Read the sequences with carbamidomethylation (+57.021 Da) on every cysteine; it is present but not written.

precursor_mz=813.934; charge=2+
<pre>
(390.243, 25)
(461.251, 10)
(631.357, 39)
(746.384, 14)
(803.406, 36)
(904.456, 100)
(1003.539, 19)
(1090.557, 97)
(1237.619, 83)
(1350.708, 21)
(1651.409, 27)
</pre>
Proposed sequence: LYLFSVTGN(+0.98)GLQWK
Estimated probability: 0.99
Modified residues: deamidation on N9
Elemental formula: C78H115N17O21
Calculated mass: 1625.8453 Da
Matched intensity: 90%
Bond coverage: 8 of 13
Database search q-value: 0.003
Precursor neutral mass: 1625.853 Da
Residues whose order the peaks leave open: L1-Y2, S5-V6, G10-L11, Q12-K14
Interpreted peaks: b(3) 390.243, y(3) 461.251, y(5) 631.357, y(6) 746.384, y(7) 803.406, y(8) 904.456, y(10) 1090.557, y(11) 1237.619, y(12) 1350.708

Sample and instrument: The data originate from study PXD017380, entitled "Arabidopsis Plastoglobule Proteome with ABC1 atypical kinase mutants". The material is from Arabidopsis thaliana. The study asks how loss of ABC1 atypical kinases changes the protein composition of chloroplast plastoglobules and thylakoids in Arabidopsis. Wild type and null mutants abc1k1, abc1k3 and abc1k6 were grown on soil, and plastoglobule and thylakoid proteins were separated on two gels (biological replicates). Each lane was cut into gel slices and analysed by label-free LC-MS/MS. Proteins were cut into peptides with trypsin. For these measurements the instrument was Q Exactive.